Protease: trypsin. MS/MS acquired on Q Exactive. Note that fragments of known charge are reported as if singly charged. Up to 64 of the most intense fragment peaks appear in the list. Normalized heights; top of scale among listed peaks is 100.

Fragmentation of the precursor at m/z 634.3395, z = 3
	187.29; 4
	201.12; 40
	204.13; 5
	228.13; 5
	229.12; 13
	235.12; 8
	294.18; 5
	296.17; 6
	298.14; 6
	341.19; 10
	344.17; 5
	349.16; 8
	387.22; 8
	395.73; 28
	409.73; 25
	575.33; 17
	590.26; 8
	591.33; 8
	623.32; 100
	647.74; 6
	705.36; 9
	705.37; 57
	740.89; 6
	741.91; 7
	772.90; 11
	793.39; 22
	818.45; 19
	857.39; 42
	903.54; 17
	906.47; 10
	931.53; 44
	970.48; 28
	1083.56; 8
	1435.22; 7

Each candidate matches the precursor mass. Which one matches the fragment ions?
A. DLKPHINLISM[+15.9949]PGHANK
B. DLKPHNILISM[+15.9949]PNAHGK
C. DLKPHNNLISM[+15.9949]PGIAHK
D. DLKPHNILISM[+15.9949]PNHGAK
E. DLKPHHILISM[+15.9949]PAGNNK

B. Counting the matched b and y ions gives 11 for A, 14 for B, 5 for C, 12 for D and 4 for E.

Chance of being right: 99%
Annotated peaks:
204.13 → y2
341.19 → y3
623.32 → y6
857.39 → y8
970.48 → y9
1083.56 → y10
772.90 → y14²⁺
229.12 → b2
591.33 → b5
296.17 → b5²⁺
705.37 → b6
818.45 → b7
409.73 → b7²⁺
931.53 → b8
793.39 → y8-CH4SO
201.12 → a2
903.54 → a8
228.13 → int(NI)
235.12 → int(PH)
349.16 → int(PHN)
575.33 → int(PHNIL)